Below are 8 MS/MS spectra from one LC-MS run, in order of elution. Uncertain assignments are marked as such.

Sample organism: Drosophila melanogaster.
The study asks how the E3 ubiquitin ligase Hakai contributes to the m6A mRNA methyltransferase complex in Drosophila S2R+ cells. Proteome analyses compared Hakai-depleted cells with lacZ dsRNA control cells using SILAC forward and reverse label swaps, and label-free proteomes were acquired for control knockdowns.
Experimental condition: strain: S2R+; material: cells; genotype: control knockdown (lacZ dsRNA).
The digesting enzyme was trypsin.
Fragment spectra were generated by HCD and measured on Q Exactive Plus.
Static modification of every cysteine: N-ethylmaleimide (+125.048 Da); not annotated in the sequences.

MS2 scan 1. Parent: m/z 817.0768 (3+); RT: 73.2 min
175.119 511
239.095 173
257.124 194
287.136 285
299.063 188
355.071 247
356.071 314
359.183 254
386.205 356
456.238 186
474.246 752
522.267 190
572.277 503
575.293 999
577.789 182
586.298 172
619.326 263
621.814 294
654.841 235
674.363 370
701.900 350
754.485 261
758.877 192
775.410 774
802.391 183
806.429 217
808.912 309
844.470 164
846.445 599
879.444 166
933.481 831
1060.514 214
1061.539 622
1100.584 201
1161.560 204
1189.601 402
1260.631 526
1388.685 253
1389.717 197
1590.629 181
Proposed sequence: TANVKPM[Oxidation]SGSATVQQSATVTPW[Oxidation]R 70%
Labelled peaks: y1 = 175.119, int QQ = 257.124, b3 = 287.136, y2-H2O = 359.183, b4 = 386.205, y3-H2O = 456.238, y3 = 474.246, y9-H2O 2+ = 522.267, b12-H2O 2+ = 572.277, y4 = 575.293, y10-H2O 2+ = 586.298, b13-H2O 2+ = 621.814, y5 = 674.363, b15 2+ = 758.877, y6 = 775.410, b16 2+ = 802.391, y7 = 846.445, y8 = 933.481, b11 = 1060.514, y9 = 1061.539, b12 = 1161.560, y10 = 1189.601, b13 = 1260.631, b14 = 1388.685, y12 = 1389.717

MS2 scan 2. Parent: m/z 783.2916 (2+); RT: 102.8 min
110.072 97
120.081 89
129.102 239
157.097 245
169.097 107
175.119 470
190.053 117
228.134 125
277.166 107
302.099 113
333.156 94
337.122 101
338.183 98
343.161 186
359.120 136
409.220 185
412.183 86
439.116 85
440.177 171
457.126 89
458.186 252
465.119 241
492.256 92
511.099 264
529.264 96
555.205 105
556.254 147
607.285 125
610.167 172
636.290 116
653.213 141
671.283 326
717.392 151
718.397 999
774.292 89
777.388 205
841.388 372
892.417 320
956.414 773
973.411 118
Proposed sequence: VGADDVDGIDM[Oxidation]AYR with an iron(III) ion in place of three protons (+52.911 Da); the site is not settled 90%
Labelled peaks: a2 = 129.102, b2 = 157.097, y1 = 175.119, b3 = 228.134, y2 = 338.183, b4 = 343.161, y3 = 409.220, y4-CH4SO = 492.256, b5 = 511.099, y4 = 556.254, y5-CH4SO = 607.285, b6 = 610.167, y5 = 671.283, precursor-H2O 2+ = 774.292, y7-CH4SO = 777.388, y7 = 841.388, y8-CH4SO = 892.417, y8 = 956.414

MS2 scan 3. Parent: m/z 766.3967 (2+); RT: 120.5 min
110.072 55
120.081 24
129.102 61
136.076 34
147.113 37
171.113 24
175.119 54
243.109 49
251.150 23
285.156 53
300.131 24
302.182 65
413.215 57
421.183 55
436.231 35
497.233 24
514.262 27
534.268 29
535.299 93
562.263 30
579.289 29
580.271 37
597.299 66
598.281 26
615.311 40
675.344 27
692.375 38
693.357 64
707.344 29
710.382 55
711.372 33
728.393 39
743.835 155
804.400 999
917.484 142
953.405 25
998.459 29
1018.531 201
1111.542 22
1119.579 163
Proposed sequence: LGNQTTIPGDVAW[Trp->Kynurenin]R 90%
Theoretical neutral mass: 1530.7791 Da
Residues whose order the peaks leave open: L1-G2, G9-D10, A12-W13
Labelled peaks: b2 = 171.113, y1 = 175.119, int NQ = 243.109, b3 = 285.156, int GNQ = 300.131, b4 = 413.215, y3 = 436.231, b5-NH3 = 497.233, b5 = 514.262, y4 = 535.299, b6-H2O = 597.299, b6-NH3 = 598.281, b6 = 615.311, y6 = 707.344, b7-H2O = 710.382, b7-NH3 = 711.372, b7 = 728.393, y7 = 804.400, y8 = 917.484, y9 = 1018.531, y10 = 1119.579

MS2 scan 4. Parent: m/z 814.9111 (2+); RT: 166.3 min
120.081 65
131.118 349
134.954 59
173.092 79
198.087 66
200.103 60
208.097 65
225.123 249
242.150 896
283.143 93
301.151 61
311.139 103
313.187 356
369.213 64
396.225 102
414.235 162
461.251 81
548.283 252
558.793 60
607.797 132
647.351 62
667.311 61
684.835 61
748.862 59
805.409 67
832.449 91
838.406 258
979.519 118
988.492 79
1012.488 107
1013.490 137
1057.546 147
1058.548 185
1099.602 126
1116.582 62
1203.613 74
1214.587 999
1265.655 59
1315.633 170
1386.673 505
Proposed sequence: LQATPECLVSWQK with an M+1 precursor 99%
Theoretical neutral mass: 1626.8076 Da
Organism: Drosophila melanogaster
Residues whose order the peaks leave open: L1-Q2, P5-E6, C7-L8, W11-K13
Labelled peaks: int AT = 173.092, int QA = 200.103, b2-NH3 = 225.123, b2 = 242.150, int QAT = 301.151, b3 = 313.187, b4-H2O = 396.225, b4 = 414.235, y3 = 461.251, y4 = 548.283, y9 2+ = 607.797, y5 = 647.351, int PECLV = 667.311, y11-H2O 2+ = 684.835, y12-H2O 2+ = 748.862, precursor-H2O 2+ = 805.409, y7 = 988.492, y9 = 1214.587, y10 = 1315.633, y11 = 1386.673

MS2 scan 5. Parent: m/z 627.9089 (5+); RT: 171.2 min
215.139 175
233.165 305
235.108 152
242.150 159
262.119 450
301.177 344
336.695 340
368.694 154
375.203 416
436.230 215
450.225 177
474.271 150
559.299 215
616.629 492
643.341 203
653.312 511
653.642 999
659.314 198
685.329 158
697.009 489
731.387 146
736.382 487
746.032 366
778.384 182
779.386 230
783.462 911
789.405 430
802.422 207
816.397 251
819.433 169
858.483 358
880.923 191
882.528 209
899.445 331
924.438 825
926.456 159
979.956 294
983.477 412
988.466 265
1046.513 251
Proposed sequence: GLHLPM[Oxidation]AYFLQSEACHHLEESSKLPR with an M+1 precursor 85%
Theoretical neutral mass: 3133.5114 Da
Organism: Drosophila melanogaster
Residues whose order the peaks leave open: G1-A7, A14-R26
Labelled peaks: b7 2+ = 368.694, b8 2+ = 450.225, y15 3+ = 616.629, y16 3+ = 659.314, y17 3+ = 697.009, b7 = 736.382, y18 3+ = 746.032, y13 2+ = 816.397, y14 2+ = 880.923, b8 = 899.445, y15 2+ = 924.438, y16-NH3 2+ = 979.956, y16 2+ = 988.466, b9 = 1046.513

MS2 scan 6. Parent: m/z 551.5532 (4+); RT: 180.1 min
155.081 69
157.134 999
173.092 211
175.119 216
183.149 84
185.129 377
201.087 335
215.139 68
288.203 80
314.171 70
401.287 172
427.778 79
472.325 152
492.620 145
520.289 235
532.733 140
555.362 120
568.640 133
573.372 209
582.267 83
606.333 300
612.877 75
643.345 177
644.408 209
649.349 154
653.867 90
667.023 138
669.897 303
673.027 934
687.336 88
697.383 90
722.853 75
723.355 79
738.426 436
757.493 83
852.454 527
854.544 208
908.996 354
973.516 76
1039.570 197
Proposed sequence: ALAELCHNDRVPLATALLR with an M+2 precursor 99%
Theoretical neutral mass: 2200.1787 Da
Organism: Drosophila melanogaster
Residues whose order the peaks leave open: A1-L2, R10-V11
Labelled peaks: int AT-H2O = 155.081, a2 = 157.134, int AT = 173.092, y1 = 175.119, b2 = 185.129, int AE = 201.087, y2 = 288.203, int LAE = 314.171, y3 = 401.287, y8 2+ = 427.778, y4 = 472.325, y13 3+ = 492.620, y10 2+ = 555.362, y14 3+ = 568.640, y5 = 573.372, y15 3+ = 606.333, y11 2+ = 612.877, y6 = 644.408, y16 3+ = 649.349, y12 2+ = 669.897, y17 3+ = 673.027, b12 2+ = 722.853, b12 2+ iso1 = 723.355, y13 2+ = 738.426, y7 = 757.493, y14 2+ = 852.454, y8 = 854.544, y15 2+ = 908.996, y16 2+ = 973.516

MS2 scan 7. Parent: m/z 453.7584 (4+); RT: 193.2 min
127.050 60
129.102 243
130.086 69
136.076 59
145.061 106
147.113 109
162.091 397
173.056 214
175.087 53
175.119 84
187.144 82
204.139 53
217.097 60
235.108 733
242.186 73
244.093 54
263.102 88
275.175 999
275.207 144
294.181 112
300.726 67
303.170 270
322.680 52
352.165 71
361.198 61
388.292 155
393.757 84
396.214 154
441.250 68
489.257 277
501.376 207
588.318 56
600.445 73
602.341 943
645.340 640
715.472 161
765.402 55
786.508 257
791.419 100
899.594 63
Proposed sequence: DGALHM[Oxidation]IGTLADVLLKK with an M+1 precursor 98%
Theoretical neutral mass: 1810.0023 Da
Organism: Drosophila melanogaster
Residues whose order the peaks leave open: D1-G2, L4-T9
Labelled peaks: y1-H2O = 129.102, y1-NH3 = 130.086, a2 = 145.061, y1 = 147.113, b2 = 173.056, b3 = 244.093, y2 = 275.207, y5 2+ = 300.726, y3 = 388.292, y7 2+ = 393.757, y4 = 501.376, y5 = 600.445, y6 = 715.472, y7 = 786.508, y8 = 899.594

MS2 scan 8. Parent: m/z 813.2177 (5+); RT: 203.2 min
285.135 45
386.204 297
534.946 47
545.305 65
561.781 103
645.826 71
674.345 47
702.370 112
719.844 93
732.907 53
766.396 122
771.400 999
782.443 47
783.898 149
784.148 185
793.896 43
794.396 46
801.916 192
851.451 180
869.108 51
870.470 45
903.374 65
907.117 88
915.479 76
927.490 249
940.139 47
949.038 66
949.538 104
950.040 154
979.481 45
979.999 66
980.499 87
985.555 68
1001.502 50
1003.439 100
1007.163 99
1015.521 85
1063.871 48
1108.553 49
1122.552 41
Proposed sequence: RLEAELGSHEPAIQAVQEAGEKLM[Oxidation]DVSNLGVPEIEQR with an M+3 precursor 98%
Theoretical neutral mass: 4058.0379 Da
Organism: Drosophila melanogaster
Residues whose order the peaks leave open: R1-E10, P11-A12, G20-E21, K22-D25, S27-N28, I34-R37
Labelled peaks: y6 2+ = 386.204, b15 3+ = 534.946, y4 = 545.305, b10 2+ = 561.781, b12 2+ = 645.826, y5 = 674.345, b13 2+ = 702.370, b14 2+ = 766.396, y6 = 771.400, b15 2+ = 801.916, b16 2+ = 851.451, y7 = 870.470, b25 3+ = 907.117, b17 2+ = 915.479, y8 = 927.490, b26 3+ = 940.139, b18 2+ = 979.999, b18 2+ iso1 = 980.499, b28 3+ = 1007.163, b19 2+ = 1015.521, b30 3+ = 1063.871, b21 2+ = 1108.553, b10 = 1122.552